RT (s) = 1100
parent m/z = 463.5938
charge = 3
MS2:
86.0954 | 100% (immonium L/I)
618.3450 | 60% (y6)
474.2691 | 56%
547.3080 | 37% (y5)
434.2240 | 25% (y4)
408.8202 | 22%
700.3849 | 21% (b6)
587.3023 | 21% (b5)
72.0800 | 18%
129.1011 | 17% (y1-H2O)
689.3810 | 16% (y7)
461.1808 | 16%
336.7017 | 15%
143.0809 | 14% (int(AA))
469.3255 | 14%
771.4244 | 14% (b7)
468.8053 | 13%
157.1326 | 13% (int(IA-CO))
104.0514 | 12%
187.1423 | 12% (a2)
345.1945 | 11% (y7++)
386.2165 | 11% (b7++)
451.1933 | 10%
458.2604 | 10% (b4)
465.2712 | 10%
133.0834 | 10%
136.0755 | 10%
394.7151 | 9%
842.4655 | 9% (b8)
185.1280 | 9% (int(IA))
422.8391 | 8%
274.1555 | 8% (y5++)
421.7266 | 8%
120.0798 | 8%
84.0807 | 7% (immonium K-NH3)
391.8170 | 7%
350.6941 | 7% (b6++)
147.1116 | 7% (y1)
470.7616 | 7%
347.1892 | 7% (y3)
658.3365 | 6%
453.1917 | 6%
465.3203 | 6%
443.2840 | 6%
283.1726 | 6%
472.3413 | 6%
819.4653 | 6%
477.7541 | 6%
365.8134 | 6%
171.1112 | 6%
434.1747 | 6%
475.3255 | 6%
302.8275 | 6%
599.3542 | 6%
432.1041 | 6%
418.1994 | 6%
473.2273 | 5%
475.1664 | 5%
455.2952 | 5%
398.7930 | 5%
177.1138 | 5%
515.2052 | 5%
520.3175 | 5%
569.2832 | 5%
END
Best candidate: TLKDEIAALSAEK
Confidence: 0.99
Lower-ranked matches: none
PTMs: none; Chemical formula: C60H105N15O22; Theoretical neutral mass: 1387.7559 Da; Precursor error: +2.7 ppm; Intensity explained: 53%; Bond coverage: 8 of 12; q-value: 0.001; Protein: Mitochondria-eating protein (SPATA18, A0A3Q2GWW7); Location: 235-247; Taxon: Equus caballus; Stretches of unproven order: T1-D4, A11-E12

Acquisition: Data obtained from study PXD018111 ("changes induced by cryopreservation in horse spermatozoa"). organism=Equus caballus. The study examines how cryopreservation changes the proteome of stallion spermatozoa. It uses a split-sample design: each ejaculate was divided into a fresh aliquot and a frozen-thawed aliquot. Samples were pooled per stallion before LC-MS/MS proteomics. Experimental condition: material: spermatozoa; method: UHPLC-Q-TOF MS/MS, positive mode. Enzymatic digestion was performed using trypsin. Method used for fragmentation: CID.